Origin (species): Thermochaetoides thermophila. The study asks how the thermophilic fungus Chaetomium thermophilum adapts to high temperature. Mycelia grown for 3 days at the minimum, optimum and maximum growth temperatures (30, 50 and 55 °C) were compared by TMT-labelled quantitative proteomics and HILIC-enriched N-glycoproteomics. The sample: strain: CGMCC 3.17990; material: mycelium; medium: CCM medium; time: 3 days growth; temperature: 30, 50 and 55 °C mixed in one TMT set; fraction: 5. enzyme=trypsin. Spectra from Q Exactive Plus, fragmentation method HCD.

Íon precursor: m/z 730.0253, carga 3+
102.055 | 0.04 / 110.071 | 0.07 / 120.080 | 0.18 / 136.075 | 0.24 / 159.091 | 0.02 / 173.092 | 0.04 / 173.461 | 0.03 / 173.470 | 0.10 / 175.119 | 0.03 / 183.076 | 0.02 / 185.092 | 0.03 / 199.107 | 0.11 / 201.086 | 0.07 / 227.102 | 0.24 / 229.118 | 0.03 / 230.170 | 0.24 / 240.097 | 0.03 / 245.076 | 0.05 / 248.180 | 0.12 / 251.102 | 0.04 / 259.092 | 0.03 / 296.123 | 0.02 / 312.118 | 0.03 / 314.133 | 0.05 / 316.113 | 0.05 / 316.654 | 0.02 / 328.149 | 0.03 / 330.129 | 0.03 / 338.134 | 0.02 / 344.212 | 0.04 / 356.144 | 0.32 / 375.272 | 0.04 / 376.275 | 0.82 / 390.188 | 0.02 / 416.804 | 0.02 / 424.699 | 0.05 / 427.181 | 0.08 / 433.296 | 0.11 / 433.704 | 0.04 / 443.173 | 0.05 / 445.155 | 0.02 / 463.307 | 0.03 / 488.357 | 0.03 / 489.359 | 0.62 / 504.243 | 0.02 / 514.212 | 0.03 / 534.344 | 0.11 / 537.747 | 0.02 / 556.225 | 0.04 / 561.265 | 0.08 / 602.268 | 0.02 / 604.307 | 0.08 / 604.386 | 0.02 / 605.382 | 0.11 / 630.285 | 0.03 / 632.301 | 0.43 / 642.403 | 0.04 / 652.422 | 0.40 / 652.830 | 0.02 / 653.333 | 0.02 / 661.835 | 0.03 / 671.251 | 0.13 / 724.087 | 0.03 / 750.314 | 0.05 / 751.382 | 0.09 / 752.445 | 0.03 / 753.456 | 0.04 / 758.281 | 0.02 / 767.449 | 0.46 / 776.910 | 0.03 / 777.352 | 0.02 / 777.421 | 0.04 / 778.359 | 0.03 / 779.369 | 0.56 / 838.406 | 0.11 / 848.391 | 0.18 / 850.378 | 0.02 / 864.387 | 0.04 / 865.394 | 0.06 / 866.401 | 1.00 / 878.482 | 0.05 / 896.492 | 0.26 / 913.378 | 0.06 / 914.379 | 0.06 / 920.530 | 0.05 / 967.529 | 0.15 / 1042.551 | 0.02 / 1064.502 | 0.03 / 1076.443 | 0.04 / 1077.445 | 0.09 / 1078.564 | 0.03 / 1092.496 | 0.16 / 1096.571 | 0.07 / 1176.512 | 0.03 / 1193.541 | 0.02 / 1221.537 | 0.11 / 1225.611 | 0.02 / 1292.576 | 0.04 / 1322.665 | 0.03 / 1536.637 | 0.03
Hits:
1. (tmt)-NC(cam)GAFSPEEAEDYLK(tmt)	0.99
Calculated mass: 2187.0560 Da
Explained intensity: 79%
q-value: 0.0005
From protein: ATP citrate synthase (CTHT_0015950, G0S246)
Protein positions: 584-598
Order not shown by the fragments: none
Explained peaks:
| m/z | ion |
|---|---|
| 102.055 | imm(E) |
| 120.080 | imm(F) |
| 136.075 | imm(Y) |
| 173.092 | internal EA-CO |
| 183.076 | internal EA-H2O |
| 185.092 | internal SP |
| 199.107 | internal PE-CO |
| 201.086 | internal EA |
| 227.102 | internal PE |
| 230.170 | tag ion |
| 245.076 | internal ED |
| 259.092 | internal EE |
| 296.123 | internal SPE-H2O |
| 312.118 | internal EEA-H2O |
| 314.133 | internal SPE |
| 316.113 | internal AED |
| 330.129 | internal EEA |
| 338.134 | internal PEE-H2O |
| 344.212 | b1 |
| 356.144 | internal PEE |
| 376.275 | y1 |
| 427.181 | internal PEEA |
| 443.173 | internal SPEE |
| 445.155 | internal EAED |
| 489.359 | y2 |
| 504.243 | b2 |
| 556.225 | internal PEEAE |
| 561.265 | b3 |
| 604.307 | y8-H2O(2+) |
| 632.301 | b4 |
| 652.422 | y3 |
| 652.830 | y9-H2O(2+) |
| 653.333 | y9-H2O(2+) iso1 |
| 661.835 | y9(2+) |
| 671.251 | internal PEEAED |
| 767.449 | y4 |
| 779.369 | b5 |
| 838.406 | a6 |
| 848.391 | b6-H2O |
| 866.401 | b6 |
| 878.482 | y5-H2O |
| 896.492 | y5 |
| 967.529 | y6 |
| 1064.502 | a8 |
| 1078.564 | y7-H2O |
| 1092.496 | b8 |
| 1096.571 | y7 |
| 1193.541 | a9 |
| 1221.537 | b9 |
| 1225.611 | y8 |
| 1292.576 | b10 |
| 1322.665 | y9 |
| 1536.637 | b12 |
Likely co-fragmented peptide: (tmt)-EEM(ox)DYYVEQFATGK(tmt) [z=3] - y2 433.296, y3 534.344, y4 605.382, b4 750.314, y5 752.445, b5 913.378, b6 1076.443